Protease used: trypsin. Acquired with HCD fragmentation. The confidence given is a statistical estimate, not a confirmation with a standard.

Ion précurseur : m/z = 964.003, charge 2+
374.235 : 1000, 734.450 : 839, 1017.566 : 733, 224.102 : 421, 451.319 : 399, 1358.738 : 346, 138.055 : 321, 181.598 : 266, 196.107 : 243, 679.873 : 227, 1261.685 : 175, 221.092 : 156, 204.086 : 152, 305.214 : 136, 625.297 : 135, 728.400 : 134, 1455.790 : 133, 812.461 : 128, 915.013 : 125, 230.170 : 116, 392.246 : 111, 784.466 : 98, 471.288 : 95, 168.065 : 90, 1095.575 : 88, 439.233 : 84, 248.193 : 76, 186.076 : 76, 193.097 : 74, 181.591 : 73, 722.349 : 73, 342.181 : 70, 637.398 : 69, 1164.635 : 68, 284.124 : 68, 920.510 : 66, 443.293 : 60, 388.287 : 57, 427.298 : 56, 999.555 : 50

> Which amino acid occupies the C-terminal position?
The residue is lysine (K).

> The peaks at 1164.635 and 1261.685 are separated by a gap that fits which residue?
Subtraction gives 97.050, which matches the residue mass of proline (P) (97.053).

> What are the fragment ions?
[(451.32, "y1"), (637.40, "y2"), (734.45, "y3"), (920.51, "y5"), (1017.57, "y6"), (1164.64, "y7"), (1261.69, "y8"), (1358.74, "y9"), (679.87, "y9²⁺"), (1455.79, "y10"), (728.40, "y10²⁺"), (999.56, "y6-H2O"), (471.29, "b2-H3PO4"), (812.46, "b5-H3PO4"), (1095.58, "b8-H3PO4"), (915.01, "p-H3PO4²⁺"), (284.12, "int. PGE"), (342.18, "int. PPF"), (439.23, "int. PPPF"), (625.30, "int. PPFPGE"), (305.21, "cleaved tag")]

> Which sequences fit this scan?
[TMTpro]-S[Phospho]PPPFPGEPWK[TMTpro]
Probability correct: 0.99